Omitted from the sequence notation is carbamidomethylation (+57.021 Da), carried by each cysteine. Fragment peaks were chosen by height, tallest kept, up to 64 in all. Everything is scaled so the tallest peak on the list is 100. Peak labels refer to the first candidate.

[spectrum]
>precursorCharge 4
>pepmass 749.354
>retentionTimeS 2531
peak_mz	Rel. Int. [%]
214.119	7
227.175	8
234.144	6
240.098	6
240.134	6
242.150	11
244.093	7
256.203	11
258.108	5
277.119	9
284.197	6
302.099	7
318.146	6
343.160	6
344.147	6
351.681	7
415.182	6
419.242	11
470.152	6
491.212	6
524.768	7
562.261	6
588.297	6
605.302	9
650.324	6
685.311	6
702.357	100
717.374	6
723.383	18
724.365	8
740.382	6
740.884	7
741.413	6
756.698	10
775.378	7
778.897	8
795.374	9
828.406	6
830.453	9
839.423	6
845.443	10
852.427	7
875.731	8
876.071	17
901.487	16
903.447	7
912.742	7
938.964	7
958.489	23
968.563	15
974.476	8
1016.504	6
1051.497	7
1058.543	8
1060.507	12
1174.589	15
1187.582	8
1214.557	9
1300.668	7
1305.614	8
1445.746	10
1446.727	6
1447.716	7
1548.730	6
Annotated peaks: 242.15 is b3 | 244.09 is internal GGE | 258.11 is internal DAA | 277.12 is internal EF | 302.10 is internal GED | 351.68 is y6(2+) | 419.24 is y3 | 605.30 is y5 | 702.36 is y6 | 724.37 is y14(2+) | 830.45 is y7 | 875.73 is y26(3+) | 876.07 is y26(3+) iso1 | 901.49 is y8 | 903.45 is y17(2+) | 938.96 is y18(2+) | 974.48 is y19(2+) | 1016.50 is y9 | 1051.50 is y21-H2O(2+) | 1060.51 is y21(2+) | 1174.59 is y11 | 1305.61 is y12 | 1447.72 is y14 | 1548.73 is y15
Peptide call: AVAQGGEDFGDAAEKTAAMGTDAKPGEFPR (confidence 99%)
Mods: none; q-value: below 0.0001; Observed mass: 2993.387 Da

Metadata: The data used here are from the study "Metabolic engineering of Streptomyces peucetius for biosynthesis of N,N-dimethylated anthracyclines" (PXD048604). Origin (species): Streptomyces peucetius subsp. caesius. Peptides were generated by digestion with trypsin. Fragment spectra were generated by HCD and measured on Q Exactive HF.